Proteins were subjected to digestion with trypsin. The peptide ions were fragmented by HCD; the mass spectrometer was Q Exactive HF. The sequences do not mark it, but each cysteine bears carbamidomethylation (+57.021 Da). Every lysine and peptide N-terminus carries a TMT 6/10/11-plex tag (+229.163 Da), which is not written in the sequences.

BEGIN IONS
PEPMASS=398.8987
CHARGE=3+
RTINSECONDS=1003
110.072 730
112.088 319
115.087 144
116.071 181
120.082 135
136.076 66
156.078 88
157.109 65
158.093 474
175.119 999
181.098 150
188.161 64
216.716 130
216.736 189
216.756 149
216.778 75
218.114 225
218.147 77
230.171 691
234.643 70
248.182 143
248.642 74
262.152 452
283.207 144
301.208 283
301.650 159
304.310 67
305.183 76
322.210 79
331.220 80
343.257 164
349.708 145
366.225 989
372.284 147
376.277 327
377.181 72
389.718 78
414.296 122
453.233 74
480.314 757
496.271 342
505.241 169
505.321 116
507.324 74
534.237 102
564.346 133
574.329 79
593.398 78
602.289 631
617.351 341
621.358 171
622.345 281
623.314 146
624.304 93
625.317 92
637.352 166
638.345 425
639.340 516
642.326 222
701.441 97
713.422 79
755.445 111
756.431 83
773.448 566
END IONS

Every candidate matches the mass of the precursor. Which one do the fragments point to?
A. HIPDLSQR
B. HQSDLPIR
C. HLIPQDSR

The answer is C, HLIPQDSR. Matches (b and y ions) = 2 for A, 1 for B and 8 for C.

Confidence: secure
Interpreted peaks:
imm. H 110.072
imm. R-NH3 112.088
y1-H2O 157.109
y1-NH3 158.093
y1 175.119
tag ion 230.171
y2 262.152
y5²⁺ 301.650
y3 377.181
b2 480.314
y4 505.241
b3 593.398
y5 602.289